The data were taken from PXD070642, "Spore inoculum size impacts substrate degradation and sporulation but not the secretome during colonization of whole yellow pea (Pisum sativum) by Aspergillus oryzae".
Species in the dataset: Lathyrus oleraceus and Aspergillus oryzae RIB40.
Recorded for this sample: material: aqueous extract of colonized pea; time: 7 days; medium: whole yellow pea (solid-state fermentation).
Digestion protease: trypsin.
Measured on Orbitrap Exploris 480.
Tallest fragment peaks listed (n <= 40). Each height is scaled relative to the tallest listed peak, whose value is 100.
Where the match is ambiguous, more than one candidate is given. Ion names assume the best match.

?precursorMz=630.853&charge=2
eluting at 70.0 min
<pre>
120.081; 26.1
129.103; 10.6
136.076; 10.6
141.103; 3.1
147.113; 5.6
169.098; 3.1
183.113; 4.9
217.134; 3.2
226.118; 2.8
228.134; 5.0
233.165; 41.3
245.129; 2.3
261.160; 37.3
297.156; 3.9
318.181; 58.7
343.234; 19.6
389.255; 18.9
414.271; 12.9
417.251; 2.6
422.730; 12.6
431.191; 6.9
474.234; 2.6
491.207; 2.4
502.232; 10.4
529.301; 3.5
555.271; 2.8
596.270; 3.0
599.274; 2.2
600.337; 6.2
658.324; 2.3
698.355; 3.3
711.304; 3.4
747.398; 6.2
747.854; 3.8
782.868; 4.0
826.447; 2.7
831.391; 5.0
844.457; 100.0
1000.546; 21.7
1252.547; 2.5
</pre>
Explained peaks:
- 147.113: y1 +K
- 343.234: y3 +PV
- 414.271: y4 +A
- 529.301: y5 +D
- 600.337: y6 +A
- 747.398: y7 +F
- 844.457: y8 +P
- 422.730: y8 2+
- 1000.546: y10 +GV
- 261.160: b2 +FL
- 318.181: b3 +G
- 417.251: b4 +V
- 129.103: y1-H2O
- 826.447: y8-H2O
- 233.165: a2
- 389.255: a4
- 141.103: int. AP-CO
- 169.098: int. AP
- 217.134: int. PF-CO
- 245.129: int. PF
- 431.191: int. PFAD
- 502.232: int. PFADA
- 120.081: immonium F
Plausible peptides:
* FLGVPFADAPVK (very strong)
Modified residues: none
Molecular formula: C62H93N13O15
Monoisotopic mass: 1259.6914 Da
Cleavages seen: 9 of 11
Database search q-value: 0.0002
Organism: Aspergillus oryzae
Stretches of unproven order: F1-L2, P10-V11